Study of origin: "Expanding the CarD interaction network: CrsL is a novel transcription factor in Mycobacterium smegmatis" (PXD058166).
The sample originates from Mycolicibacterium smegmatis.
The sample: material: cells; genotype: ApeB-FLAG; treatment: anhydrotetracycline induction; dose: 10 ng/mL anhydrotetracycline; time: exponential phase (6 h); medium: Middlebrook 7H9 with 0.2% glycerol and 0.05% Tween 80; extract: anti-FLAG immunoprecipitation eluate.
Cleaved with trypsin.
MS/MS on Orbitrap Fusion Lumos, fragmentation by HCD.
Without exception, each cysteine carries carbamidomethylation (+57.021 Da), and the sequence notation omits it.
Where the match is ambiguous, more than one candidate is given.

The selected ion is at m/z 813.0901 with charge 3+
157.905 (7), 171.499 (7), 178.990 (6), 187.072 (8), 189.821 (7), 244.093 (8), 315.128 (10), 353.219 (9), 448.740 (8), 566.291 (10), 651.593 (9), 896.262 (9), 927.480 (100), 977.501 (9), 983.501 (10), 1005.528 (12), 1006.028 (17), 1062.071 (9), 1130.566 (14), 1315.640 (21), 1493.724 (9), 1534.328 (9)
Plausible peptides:
1. ADQLGVPLSQLGQFSGHGAQLSAR | 90%
PTMs: none | Formula: C105H169N33O34 | Bond coverage: 8 of 23 | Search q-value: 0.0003 | Protein match: Uncharacterized protein (MSMEG_6434, A0R659) | Residues: 120-143 | Order not fixed by the main ion series: A1-D2, G5-V6, P7-L11, G12-Q13, G16-R24
Ion assignments: b2 187.072; int(DQ) 244.093; b3 315.128; y9++ 448.740; b6-H2O 566.291; y18++ 927.480; y10 983.501; y20++ 1005.528; y20++ 13C 1006.028; y21++ 1062.071; y11 1130.566; y13 1315.640